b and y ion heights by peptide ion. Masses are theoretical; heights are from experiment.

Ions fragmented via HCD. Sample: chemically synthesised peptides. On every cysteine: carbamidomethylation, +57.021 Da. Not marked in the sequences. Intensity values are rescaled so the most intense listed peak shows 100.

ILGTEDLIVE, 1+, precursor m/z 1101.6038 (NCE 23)
227.175	1	b2
385.245	1	b4
514.287	4	b5
629.314	34	b6
717.367	2	y6
742.398	88	b7
855.482	100	b8
875.436	6	y8
954.551	59	b9
988.520	2	y9

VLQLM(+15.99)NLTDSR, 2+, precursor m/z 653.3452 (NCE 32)
175.119	20	y1
213.160	59	b2
262.151	67	y2
341.218	70	b3
377.178	32	y3
426.698	6	y7++
454.302	8	b4
478.226	81	y4
483.240	11	y8++
547.269	14	y9++
591.310	32	y5
601.338	5	b5
603.811	11	y10++
705.353	88	y6
715.381	2	b6
852.388	89	y7
965.472	100	y8
1093.531	54	y9
1206.615	5	y10

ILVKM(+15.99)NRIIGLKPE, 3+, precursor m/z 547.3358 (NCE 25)
148.060	13	y1
227.175	40	b2
245.113	72	y2
326.244	6	b3
373.208	3	y3
436.263	6	b7++
492.805	6	b8++
520.317	5	y9++
543.314	7	y5
549.347	7	b9++
577.858	3	b10++
593.834	16	y10++
634.400	16	b11++
656.398	6	y6
657.882	45	y11++
698.447	60	b12++
707.416	100	y12++
763.958	13	y13++
871.518	2	b7
1097.686	2	b9
1267.792	2	b11

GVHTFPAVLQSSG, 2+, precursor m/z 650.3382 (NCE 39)
163.071	68	y2
250.103	20	y3
294.156	81	b3
320.166	14	b6++
355.685	11	b7++
395.204	90	b4
405.219	9	b8++
542.272	90	b5
639.325	10	b6
710.362	99	b7
809.430	100	b8
922.515	20	b9
1050.573	3	b10

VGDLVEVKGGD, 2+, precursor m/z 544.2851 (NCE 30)
134.045	28	y1
157.097	29	b2
272.124	100	b3
376.183	39	y4
385.208	51	b4
408.727	4	y8++
475.251	34	y5
484.277	17	b5
604.294	93	y6
613.319	8	b6
703.362	91	y7
816.446	20	y8
931.473	15	y9
988.495	36	y10

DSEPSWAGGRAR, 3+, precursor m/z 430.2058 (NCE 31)
175.119	7	y1
203.066	7	b2
258.654	3	y5++
294.172	7	y6++
387.212	11	y7++
430.728	39	y8++
479.254	100	y9++
516.300	7	y5
543.776	9	y10++
587.337	6	y6
773.417	3	y7
860.449	4	y8

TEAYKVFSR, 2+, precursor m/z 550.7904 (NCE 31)
175.119	8	y1
231.098	90	b2
262.151	8	y2
302.135	70	b3
318.695	12	y5++
400.227	16	y6++
409.219	38	y3
435.745	80	y7++
465.198	8	b4
500.267	24	y8++
508.288	80	y4
593.293	2	b5
636.383	84	y5
692.361	8	b6
799.446	74	y6
870.483	100	y7
999.526	4	y8

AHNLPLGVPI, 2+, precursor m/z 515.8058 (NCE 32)
209.103	5	b2
229.155	100	y2
323.146	11	b3
436.230	15	b4
703.389	9	b7
802.457	20	b8

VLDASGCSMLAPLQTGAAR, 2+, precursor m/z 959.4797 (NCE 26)
175.119	3	y1
213.160	2	b2
246.156	2	y2
328.187	7	b3
374.215	6	y4
399.224	4	b4
475.262	8	y5
486.256	3	b5
603.321	6	y6
703.308	5	b7
716.405	1	y7
760.371	1	y15++
790.340	4	b8
795.890	3	y16++
813.458	100	y8
884.495	55	y9
921.380	9	b9
997.579	27	y10
1034.464	12	b10
1105.502	22	b11
1128.619	9	y11
1215.651	13	y12
1315.638	1	b13
1375.682	7	y13
1432.703	11	y14
1519.736	7	y15

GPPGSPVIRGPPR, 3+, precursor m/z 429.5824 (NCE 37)
155.081	32	b2
175.119	9	y1
252.134	1	b3
272.172	1	y2
309.156	1	b4
369.224	4	y3
426.246	12	y4
446.280	9	y8++
489.796	4	y9++
518.307	17	y10++
566.833	100	y11++
582.347	1	y5
891.552	2	y8
1035.606	1	y10

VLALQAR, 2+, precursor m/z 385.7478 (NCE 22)
213.160	23	b2
246.156	1	y2
279.672	1	y5++
284.197	5	b3
336.214	4	y6++
374.215	7	y3
487.299	14	y4
558.336	100	y5
671.420	15	y6

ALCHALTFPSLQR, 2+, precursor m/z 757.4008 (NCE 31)
175.119	14	y1
185.128	5	b2
303.178	5	y2
345.159	18	b3
416.262	2	y3
482.218	27	b4
503.294	3	y4
553.255	45	b5
585.325	34	y10++
600.346	48	y5
665.340	27	y11++
666.339	17	b6
721.882	3	y12++
747.415	37	y6
767.387	6	b7
848.462	81	y7
914.455	7	b8
961.547	95	y8
1032.584	100	y9
1169.643	34	y10
1329.673	9	y11